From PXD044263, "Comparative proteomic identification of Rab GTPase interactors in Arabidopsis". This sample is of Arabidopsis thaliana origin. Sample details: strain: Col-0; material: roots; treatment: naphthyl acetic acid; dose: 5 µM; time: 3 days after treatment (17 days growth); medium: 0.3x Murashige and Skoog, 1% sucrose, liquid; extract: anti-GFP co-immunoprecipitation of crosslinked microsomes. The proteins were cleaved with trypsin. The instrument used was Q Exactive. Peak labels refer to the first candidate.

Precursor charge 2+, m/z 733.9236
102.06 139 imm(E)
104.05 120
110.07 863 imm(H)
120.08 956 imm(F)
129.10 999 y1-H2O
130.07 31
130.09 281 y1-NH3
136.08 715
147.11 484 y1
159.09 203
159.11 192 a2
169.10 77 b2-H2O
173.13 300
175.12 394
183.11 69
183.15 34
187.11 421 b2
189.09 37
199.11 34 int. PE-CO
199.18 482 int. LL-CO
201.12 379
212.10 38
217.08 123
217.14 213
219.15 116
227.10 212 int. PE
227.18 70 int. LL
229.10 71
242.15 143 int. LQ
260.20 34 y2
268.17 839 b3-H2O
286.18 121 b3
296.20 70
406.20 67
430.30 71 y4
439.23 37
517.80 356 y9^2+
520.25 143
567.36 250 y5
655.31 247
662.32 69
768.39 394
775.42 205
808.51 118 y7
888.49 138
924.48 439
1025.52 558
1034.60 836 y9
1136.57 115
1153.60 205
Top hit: VSVFPELQHGLLK
Reliability: very strong, 99%
Next best: none in contention
Theoretical neutral mass: 1465.8293 Da
Precursor mass error: +2.3 ppm
Cleavages seen: 8 of 12
Neutral mass: 1465.833 Da
Order taken from the database: V1-S2, P5-E6, L7-Q8, G10-L11